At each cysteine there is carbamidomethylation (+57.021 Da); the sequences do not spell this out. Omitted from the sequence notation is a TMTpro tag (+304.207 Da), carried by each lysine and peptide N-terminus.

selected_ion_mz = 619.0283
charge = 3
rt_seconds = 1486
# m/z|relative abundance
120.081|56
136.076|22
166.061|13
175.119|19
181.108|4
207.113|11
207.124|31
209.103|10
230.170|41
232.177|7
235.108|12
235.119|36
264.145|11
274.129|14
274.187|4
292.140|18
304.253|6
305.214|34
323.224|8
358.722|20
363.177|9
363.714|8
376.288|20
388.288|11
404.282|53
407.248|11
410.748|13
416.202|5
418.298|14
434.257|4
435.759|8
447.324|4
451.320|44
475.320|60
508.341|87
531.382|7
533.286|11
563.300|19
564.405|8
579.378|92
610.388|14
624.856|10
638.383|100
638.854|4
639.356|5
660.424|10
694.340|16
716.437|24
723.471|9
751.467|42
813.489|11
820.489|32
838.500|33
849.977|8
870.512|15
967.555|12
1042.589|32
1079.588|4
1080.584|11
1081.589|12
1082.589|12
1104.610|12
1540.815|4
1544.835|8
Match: VAYISFGPHAGK
Assignment confidence: 99%
Other possibilities: n/a
Modified residues: only the fixed ones
Theoretical neutral mass: 1854.0649 Da
Share of listed intensity explained: 76%
Measured neutral mass: 1854.063 Da
Explained peaks: b3 at 638.383, y3 at 579.378, y2 at 508.341, b2 at 475.320, immonium F at 120.081, b1 at 404.282, y1 at 451.320, b4 at 751.467, internal PH at 235.119, intact tag at 305.214, b5 at 838.500, b7 at 1042.589, b5-H2O at 820.489, internal PH-CO at 207.124, y4 at 716.437, immonium Y at 136.076, y4++ at 358.722, a1 at 376.288, internal GPH at 292.140, y6 at 870.512, a3 at 610.388, internal AY at 235.108, b6-H2O at 967.555, y8 at 1104.610, y5++ at 407.248, internal AY-CO at 207.113, y5 at 813.489, internal HA at 209.103, a4 at 723.471, internal GPHA at 363.177, y6++ at 435.759, b9++ isotope at 639.356, b9++ at 638.854, internal HA-CO at 181.108, a2 at 447.324

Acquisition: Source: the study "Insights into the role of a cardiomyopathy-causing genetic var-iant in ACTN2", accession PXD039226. The sample was taken from Mus musculus. The study asks how the cardiomyopathy-causing Actn2 p.Met228Thr missense variant affects the developing heart, using homozygous mouse embryos, which die before birth. Ventricles from wild-type and homozygous E15.5 embryos (6 per group) were compared by TMT-labelled quantitative proteomics, multiplexed in a single run. Experimental condition: strain: C57BL/6J; material: embryonic heart ventricle; time: embryonic day 15.5; multiplexed genotypes: wild type and homozygous Actn2 p.Met228Thr (6 each). The digest was prepared with trypsin. Instrument = Q Exactive HF.